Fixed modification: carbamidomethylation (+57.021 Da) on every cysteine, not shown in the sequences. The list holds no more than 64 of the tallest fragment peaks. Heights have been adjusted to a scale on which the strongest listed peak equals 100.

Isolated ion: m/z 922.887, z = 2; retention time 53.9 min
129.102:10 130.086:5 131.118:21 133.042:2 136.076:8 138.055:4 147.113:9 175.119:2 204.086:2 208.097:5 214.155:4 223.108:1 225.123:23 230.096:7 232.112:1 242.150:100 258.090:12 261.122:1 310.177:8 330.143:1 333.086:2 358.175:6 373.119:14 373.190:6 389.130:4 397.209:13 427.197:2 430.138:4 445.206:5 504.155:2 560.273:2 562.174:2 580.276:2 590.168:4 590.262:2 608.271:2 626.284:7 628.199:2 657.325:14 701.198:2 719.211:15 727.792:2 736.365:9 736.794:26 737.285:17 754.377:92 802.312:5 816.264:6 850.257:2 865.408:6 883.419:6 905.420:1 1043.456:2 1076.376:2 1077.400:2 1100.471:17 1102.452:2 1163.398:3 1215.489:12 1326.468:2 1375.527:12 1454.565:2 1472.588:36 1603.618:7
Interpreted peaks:
- y1, 147.113
- y2, 310.177
- y3, 397.209
- y4, 560.273
- y5, 657.325
- y6, 754.377
- y7, 883.419
- y8, 1043.456
- y9, 1100.471
- y10, 1215.489
- y11, 1375.527
- y12, 1472.588
- y12^2, 736.794
- y13, 1603.618
- b2, 242.150
- b3, 373.190
- y1-18, 129.102
- y1-17, 130.086
- y6-18, 736.365
- y7-18, 865.408
- y12-18, 1454.565
- y12-18^2, 727.792
- b2-17, 225.123
- a2, 214.155
- int. PC-28, 230.096
- int. PC, 258.090
- int. PY, 261.122
- int. CDG, 333.086
- int. PPY, 358.175
- int. PCD, 373.119
- int. MPC, 389.130
- int. PCDG, 430.138
- int. PPYS, 445.206
- int. MPCD, 504.155
- int. PCDGC, 590.168
- int. PPYSY, 608.271
- int. PCDGCE, 719.211
- imm(C(cam)), 133.042
- imm(Y), 136.076
Shortlist: {"LQMPCDGCEPPYSYK": "near certain, 99%"}
Calculated monoisotopic mass: 1843.7579 Da
Explained intensity: 84%
Taxon: Dreissena polymorpha
Residues the ladder does not order: L1-Q2

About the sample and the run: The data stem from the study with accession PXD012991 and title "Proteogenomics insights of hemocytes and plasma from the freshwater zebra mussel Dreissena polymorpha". The sample was sourced from Dreissena polymorpha. Digestion enzyme: trypsin. The peptides were measured on Q Exactive.